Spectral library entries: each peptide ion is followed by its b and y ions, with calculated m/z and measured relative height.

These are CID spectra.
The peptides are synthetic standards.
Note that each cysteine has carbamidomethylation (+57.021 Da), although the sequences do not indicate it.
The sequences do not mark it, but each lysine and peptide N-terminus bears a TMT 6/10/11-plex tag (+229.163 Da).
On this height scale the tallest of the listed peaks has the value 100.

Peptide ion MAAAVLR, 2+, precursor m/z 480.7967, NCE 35
175.119 32 y1
229.658 2 y4^2
288.203 3 y2
361.211 16 b1
387.271 2 y3
432.248 12 b2
458.309 11 y4
503.285 13 b3
529.346 10 y5
574.322 53 b4
600.383 31 y6
673.390 100 b5
786.474 44 b6

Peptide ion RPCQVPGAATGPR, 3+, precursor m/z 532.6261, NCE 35
175.119 1 y1
193.639 1 b1^2
215.624 1 y4^2
272.172 1 y2
322.181 5 b3^2
329.193 3 y3
363.698 22 y8^2
386.210 2 b4^2
386.271 43 b1
413.233 4 y9^2
430.241 5 y4
435.745 30 b5^2
483.324 3 b2
484.271 7 b6^2
501.278 8 y5
512.782 13 b7^2
548.300 22 b8^2
572.315 6 y6
583.819 21 b9^2
605.803 1 y12^2
629.337 18 y7
634.343 16 b10^2
643.355 2 b3
662.853 24 b11^2
711.380 4 b12^2
726.389 100 y8
771.413 7 b4
825.458 9 y9
870.482 11 b5
953.516 1 y10
1210.600 2 y12

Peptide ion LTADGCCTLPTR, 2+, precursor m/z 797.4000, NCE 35
343.254 13 b1
373.219 8 y3
444.302 9 b2
486.303 4 y4
515.339 7 b3
587.351 3 y5
630.366 90 b4
687.387 3 b5
747.382 4 y6
847.418 4 b6
907.412 2 y7
964.434 100 y8
1007.449 4 b7
1079.461 13 y9
1108.496 7 b8
1150.498 11 y10
1221.581 17 b9
1251.546 25 y11
1419.681 4 b11